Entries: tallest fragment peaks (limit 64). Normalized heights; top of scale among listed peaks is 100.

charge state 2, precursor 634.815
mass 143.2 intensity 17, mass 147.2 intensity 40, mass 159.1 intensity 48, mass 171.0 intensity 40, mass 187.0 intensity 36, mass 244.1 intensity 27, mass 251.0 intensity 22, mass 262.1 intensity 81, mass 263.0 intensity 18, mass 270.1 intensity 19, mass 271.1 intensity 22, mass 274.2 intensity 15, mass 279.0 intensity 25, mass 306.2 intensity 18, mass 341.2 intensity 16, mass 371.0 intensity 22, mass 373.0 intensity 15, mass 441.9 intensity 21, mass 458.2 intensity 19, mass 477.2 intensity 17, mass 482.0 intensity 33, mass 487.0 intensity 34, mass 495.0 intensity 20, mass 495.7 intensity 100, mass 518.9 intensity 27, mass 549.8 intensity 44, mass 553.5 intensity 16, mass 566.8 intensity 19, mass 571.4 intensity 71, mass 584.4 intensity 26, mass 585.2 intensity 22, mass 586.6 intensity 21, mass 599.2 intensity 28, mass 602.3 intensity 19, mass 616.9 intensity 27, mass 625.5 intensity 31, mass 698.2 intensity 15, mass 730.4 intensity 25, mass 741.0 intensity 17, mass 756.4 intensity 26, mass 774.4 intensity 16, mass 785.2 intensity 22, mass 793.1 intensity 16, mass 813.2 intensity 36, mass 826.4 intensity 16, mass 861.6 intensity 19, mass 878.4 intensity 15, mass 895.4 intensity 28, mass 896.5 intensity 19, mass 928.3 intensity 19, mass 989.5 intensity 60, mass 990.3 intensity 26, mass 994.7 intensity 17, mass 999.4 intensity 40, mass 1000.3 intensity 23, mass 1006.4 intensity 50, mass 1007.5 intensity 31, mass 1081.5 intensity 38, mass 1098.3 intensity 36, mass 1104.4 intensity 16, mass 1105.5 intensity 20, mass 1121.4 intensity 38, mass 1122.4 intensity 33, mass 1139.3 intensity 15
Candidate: AVVADDVAHESR (confidence 0.99)
Modified residues: none
Chemical formula: C52H85N17O20
Monoisotopic mass: 1267.6157 Da
Cleavages seen: 8 of 11
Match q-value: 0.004
From protein: 2-hydroxyglutaryl-CoA dehydratase D-component (hgdB, D6GTN6)
Position in protein: 257-268
Observed mass: 1267.615 Da
Residues the ladder does not order: A1-V2, A8-H9, S11-R12
Peak annotations:
ion	m/z
a2	143.2
b2	171.0
y2-H2O	244.1
y2	262.1
b3	270.1
b4	341.2
y3-H2O	373.0
y10++	549.8
b6	571.4
y5	599.2
prec-H2O++	625.5
y6	698.2
y7	813.2
b9	878.4
y8	928.3
b10-H2O	989.5
b10-H2O isotope	990.3
y9	999.4
y9 isotope	1000.3
y10	1098.3

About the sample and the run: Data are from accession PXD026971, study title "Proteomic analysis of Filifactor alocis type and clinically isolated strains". Sample source (organism): Filifactor alocis. The sample: material: cells; medium: fastidious anaerobe agar; time: 3 days; extract: tryptic digest (PreOmics iST). Cleaved with trypsin. The instrument was Orbitrap Fusion, and the fragmentation method was HCD. Fragment tolerance: 0.5 m/z.